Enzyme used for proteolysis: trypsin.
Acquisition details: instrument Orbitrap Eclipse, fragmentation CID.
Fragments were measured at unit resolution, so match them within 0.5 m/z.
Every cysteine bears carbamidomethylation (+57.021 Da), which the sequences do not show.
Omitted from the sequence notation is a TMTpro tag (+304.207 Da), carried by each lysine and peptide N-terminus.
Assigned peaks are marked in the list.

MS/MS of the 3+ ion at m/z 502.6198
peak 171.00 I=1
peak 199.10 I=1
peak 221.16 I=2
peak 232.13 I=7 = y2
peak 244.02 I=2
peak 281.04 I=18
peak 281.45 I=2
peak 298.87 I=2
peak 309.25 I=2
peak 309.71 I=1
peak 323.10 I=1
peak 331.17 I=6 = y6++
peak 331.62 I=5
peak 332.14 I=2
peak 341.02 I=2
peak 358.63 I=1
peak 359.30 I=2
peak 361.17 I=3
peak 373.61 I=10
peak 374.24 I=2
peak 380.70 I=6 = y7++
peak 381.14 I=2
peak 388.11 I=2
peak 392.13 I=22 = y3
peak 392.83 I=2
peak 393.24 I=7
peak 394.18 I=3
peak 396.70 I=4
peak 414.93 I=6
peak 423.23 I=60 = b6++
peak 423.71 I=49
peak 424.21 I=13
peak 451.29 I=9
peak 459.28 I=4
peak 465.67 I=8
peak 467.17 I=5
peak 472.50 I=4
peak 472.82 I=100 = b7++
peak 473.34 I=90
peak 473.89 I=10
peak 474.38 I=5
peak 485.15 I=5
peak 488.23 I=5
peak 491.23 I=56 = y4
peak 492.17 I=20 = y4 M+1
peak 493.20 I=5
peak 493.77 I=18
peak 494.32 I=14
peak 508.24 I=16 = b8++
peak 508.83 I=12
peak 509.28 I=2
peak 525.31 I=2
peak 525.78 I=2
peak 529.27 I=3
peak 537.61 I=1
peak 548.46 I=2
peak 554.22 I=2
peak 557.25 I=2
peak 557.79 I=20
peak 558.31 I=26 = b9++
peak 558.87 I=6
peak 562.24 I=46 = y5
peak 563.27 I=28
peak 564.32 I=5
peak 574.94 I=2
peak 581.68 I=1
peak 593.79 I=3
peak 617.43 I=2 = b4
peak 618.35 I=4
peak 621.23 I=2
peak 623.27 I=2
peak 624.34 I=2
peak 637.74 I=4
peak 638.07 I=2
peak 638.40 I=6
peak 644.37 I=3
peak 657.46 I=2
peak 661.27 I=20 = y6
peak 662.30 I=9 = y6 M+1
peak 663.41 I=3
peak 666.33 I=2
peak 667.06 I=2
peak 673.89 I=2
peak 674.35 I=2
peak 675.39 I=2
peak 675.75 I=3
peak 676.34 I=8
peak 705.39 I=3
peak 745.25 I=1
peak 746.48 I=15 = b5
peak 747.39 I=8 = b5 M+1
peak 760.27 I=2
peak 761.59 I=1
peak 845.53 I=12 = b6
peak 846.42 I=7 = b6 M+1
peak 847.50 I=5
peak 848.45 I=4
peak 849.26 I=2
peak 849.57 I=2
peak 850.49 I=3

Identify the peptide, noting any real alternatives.
AAGIEVVAVCGR (prob. 99%)

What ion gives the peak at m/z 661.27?
m/z 661.27 is labelled y6, which refers to the last 6 residues (VAVCGR), charge 1+.

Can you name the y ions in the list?
y2, y3, y4, y5, y6 and y7.

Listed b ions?
b4, b5, b6, b7, b8 and b9.

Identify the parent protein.
Glycerate kinase (KY5_6775, A0A291QK16), residues 328 to 339.